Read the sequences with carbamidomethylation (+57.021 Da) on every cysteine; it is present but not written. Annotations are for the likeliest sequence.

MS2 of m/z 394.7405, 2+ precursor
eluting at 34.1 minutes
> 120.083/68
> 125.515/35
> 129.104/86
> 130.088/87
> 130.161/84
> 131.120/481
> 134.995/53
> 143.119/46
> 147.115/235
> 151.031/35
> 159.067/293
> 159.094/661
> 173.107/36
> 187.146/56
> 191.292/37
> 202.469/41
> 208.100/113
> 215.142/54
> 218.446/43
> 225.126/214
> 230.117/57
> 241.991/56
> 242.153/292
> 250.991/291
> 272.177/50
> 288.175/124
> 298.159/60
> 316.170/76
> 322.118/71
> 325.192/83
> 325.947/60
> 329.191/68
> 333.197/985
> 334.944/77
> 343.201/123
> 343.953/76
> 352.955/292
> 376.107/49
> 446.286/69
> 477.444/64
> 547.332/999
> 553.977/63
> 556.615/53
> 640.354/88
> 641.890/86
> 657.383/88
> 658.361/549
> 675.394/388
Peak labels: y1-H2O 129.104; y1-NH3 130.088; y1 147.115; W immonium 159.094; int(TI-CO) 187.146; int(TI) 215.142; b2-NH3 225.126; int(QT) 230.117; b2 242.153; y2-NH3 316.170; b3-H2O 325.192; y5-H2O++ 329.191; y2 333.197; b3 343.201; y3 446.286; y4 547.332; y5-H2O 657.383; y5-NH3 658.361; y5 675.394
Top hit: LQTIWK
Certainty: 0.99
PTMs: none
Elemental formula: C38H61N9O9
Theoretical neutral mass: 787.4592 Da
Precursor error: +9.1 ppm
Bond coverage: 5 of 5
Protein's organism: Homo sapiens

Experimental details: Species: Homo sapiens. The sample was digested using trypsin. Which fragmentation method? HCD.